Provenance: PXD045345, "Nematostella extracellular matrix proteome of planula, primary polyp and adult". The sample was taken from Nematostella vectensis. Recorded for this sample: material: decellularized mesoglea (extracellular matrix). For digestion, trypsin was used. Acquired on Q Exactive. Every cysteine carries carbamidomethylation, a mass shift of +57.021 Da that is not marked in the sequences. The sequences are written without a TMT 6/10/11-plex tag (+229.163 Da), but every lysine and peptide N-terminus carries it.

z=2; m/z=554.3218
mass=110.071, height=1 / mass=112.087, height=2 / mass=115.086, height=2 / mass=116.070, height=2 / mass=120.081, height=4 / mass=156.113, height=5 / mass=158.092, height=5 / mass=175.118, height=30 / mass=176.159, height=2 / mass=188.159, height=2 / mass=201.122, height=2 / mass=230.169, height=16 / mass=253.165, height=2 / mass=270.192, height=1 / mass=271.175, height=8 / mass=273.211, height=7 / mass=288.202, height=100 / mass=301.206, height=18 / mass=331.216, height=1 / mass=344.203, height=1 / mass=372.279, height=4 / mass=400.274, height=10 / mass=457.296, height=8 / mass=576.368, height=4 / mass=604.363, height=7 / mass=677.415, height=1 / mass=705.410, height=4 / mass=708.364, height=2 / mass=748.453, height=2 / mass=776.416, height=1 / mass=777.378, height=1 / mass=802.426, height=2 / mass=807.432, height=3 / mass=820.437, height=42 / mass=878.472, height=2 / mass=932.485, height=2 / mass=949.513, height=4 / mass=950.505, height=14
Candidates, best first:
  AVGFTDIR [very strong, 99%]
Calculated mass: 1106.6287 Da
Mass error: +0.3 ppm
Share of listed intensity explained: 85%
Observed mass: 1106.629 Da
Order not shown by the fragments: none
Fragment matches:
mass=110.071, height=1 (n/a) / mass=112.087, height=2 (imm R-NH3) / mass=115.086, height=2 (n/a) / mass=116.070, height=2 (n/a) / mass=120.081, height=4 (imm F) / mass=156.113, height=5 (n/a) / mass=158.092, height=5 (y1-NH3) / mass=175.118, height=30 (y1) / mass=176.159, height=2 (n/a) / mass=188.159, height=2 (n/a) / mass=201.122, height=2 (n/a) / mass=230.169, height=16 (intact tag) / mass=253.165, height=2 (n/a) / mass=270.192, height=1 (y2-H2O) / mass=271.175, height=8 (y2-NH3) / mass=273.211, height=7 (a1) / mass=288.202, height=100 (y2) / mass=301.206, height=18 (b1) / mass=331.216, height=1 (n/a) / mass=344.203, height=1 (n/a) / mass=372.279, height=4 (a2) / mass=400.274, height=10 (b2) / mass=457.296, height=8 (b3) / mass=576.368, height=4 (a4) / mass=604.363, height=7 (b4) / mass=677.415, height=1 (a5) / mass=705.410, height=4 (b5) / mass=708.364, height=2 (y6) / mass=748.453, height=2 (n/a) / mass=776.416, height=1 (n/a) / mass=777.378, height=1 (n/a) / mass=802.426, height=2 (b6-H2O) / mass=807.432, height=3 (y7) / mass=820.437, height=42 (b6) / mass=878.472, height=2 (n/a) / mass=932.485, height=2 (n/a) / mass=949.513, height=4 (n/a) / mass=950.505, height=14 (n/a)